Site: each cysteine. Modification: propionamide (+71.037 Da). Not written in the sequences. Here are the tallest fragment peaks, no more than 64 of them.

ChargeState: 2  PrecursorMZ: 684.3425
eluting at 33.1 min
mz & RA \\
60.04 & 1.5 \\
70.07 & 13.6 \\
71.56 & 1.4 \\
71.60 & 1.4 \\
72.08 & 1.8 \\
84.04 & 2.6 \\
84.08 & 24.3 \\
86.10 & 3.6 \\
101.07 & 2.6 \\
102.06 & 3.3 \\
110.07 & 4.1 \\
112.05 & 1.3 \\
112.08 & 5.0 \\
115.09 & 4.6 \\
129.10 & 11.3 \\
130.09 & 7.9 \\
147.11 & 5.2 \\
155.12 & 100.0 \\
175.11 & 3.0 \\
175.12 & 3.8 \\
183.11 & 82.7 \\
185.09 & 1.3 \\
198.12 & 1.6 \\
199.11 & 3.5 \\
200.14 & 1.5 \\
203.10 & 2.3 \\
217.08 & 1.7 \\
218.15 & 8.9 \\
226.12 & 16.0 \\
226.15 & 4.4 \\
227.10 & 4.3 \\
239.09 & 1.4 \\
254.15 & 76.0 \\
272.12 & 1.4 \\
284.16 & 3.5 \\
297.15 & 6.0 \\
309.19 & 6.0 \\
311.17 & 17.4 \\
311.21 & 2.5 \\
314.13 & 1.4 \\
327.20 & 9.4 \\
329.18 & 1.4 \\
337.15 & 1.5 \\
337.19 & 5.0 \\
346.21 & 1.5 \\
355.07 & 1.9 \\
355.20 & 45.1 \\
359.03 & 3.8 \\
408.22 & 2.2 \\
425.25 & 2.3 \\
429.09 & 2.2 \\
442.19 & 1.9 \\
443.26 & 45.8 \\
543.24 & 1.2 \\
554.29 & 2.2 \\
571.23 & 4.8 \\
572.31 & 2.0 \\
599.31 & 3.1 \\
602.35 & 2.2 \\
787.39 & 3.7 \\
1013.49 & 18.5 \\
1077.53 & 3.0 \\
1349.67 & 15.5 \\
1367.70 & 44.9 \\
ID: KEPHSSDTELPK - 0.60
Precursor neutral mass: 1366.670 Da
Interpreted peaks: 60.04 imm S | 70.07 imm P | 84.04 imm E-H2O | 84.08 imm K-NH3 | 86.10 imm L/I | 102.06 imm E | 110.07 imm H | 129.10 y1-H2O | 130.09 y1-NH3 | 147.11 y1 | 226.15 y2-H2O | 327.20 a3 | 337.19 b3-H2O | 355.20 b3 | 1013.49 y9

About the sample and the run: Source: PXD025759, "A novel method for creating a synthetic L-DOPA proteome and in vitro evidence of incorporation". Source species: Homo sapiens. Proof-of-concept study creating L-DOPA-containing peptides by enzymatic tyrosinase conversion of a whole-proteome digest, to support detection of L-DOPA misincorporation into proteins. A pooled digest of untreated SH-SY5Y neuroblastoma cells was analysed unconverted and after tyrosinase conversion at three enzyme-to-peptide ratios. Recorded for this sample: strain: SH-SY5Y; material: cell lysate tryptic digest (pooled, untreated cells); treatment: none (unconverted control digest); dose: none. Cleaved with trypsin. Instrument | Q Exactive.